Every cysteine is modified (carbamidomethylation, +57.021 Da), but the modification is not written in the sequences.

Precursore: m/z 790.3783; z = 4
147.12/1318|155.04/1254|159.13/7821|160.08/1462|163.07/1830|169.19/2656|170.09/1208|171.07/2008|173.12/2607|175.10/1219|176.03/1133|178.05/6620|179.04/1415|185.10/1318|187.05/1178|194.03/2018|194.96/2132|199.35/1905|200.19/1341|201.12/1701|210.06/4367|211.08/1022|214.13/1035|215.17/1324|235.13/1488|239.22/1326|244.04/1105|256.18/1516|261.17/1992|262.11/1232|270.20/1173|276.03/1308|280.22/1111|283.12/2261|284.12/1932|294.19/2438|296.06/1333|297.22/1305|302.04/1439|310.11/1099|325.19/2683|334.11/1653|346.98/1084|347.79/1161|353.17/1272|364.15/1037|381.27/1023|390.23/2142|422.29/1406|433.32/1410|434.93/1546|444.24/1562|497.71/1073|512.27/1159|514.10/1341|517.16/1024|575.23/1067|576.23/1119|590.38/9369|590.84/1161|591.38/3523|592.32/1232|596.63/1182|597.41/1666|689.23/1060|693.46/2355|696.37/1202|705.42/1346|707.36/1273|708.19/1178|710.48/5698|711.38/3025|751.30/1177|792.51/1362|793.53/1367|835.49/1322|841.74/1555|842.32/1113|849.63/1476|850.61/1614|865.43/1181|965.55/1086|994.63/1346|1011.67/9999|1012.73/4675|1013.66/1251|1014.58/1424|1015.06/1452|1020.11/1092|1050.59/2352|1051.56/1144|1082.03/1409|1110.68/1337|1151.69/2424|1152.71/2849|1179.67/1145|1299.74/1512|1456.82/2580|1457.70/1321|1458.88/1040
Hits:
#1 VRLLNNWDVCADM(+15.99)VGTFTDTEDPAKFK (confidence 99%)
Chemical formula: C138H212N36O45S2
Calculated monoisotopic mass: 3157.4849 Da
Precursor error: -0.2 ppm
Bond coverage: 11 of 26
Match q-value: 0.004
Precursor neutral mass: 3157.484 Da
Fragment ions:
147.12 y1+
159.13 imm W
239.22 b2-NH3+
256.18 b2+
294.19 y2+
422.29 y3+
590.38 y5+
693.46 b6-NH3+
705.42 y6+
710.48 b6+
711.38 b6+ isotope
994.63 b8-NH3+
1011.67 b8+
1012.73 b8+ isotope
1050.59 y9+
1051.56 y9+ isotope
1110.68 b9+
1151.69 y10+
1456.82 y13+ or b12+

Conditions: The digestion used trypsin. Precursors were fragmented using HCD. Fragments were measured at unit resolution, so match them within 0.5 m/z.